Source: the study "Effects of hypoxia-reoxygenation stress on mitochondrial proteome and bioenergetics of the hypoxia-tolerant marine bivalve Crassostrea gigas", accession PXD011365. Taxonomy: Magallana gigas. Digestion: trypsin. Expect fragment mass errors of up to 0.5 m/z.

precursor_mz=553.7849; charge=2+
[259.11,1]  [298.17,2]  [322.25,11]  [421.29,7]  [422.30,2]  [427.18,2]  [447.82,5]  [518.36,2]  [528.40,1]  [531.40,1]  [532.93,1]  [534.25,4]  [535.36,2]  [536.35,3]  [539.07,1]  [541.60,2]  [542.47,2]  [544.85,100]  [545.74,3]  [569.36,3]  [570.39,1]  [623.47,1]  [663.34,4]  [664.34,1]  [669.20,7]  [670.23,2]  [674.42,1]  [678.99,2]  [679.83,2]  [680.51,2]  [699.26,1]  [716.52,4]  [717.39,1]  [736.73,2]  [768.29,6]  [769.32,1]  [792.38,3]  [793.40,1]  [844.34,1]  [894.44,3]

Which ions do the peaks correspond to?
322.25,y2
421.29,y3
534.25,y4
663.34,y5
792.38,y6
298.17,b2-17
427.18,b3-17
669.20,b5-17
768.29,b6-17
544.85,precursor-18^2
422.30,y3 iso1
664.34,y5 iso1
670.23,b5-17 iso1
769.32,b6-17 iso1
793.40,y6 iso1

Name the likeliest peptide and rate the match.
QWEELVFR
Reliability: 0.99

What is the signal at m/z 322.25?
mz=322.25; ion=y2; description=the last 2 residues (FR), charge 1+

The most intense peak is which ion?
At m/z 544.85: precursor-18^2, corresponding to the whole peptide after loss of water.

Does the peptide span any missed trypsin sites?
Zero.

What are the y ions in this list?
y2, y3, y4, y5 and y6.